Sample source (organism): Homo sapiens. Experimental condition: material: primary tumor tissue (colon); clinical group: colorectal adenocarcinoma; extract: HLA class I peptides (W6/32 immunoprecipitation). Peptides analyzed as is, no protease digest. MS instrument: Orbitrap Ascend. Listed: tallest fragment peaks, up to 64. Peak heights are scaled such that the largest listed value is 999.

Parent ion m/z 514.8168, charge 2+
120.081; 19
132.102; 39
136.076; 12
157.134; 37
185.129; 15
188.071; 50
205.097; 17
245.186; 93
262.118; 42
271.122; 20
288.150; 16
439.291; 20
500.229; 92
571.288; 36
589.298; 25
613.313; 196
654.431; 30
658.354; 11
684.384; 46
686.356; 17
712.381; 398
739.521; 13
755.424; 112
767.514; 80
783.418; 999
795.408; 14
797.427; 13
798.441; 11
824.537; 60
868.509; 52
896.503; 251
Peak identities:
ion	m/z
y1 +W	205.10
y2 +G	262.12
b6	654.43
b7 +L	767.51
b8 +G	824.54
a7	739.52
Putative peptide: VARTLLLGW - 0.85; or anything else - 0.15
Formula: C49H81N13O11; Explained intensity: 8%; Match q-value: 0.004; From protein: Tissue factor (F3, P13726); Residues: 16-24; Taxon: Homo sapiens; Observed mass: 1027.619 Da; Order not shown by the fragments: V1-L6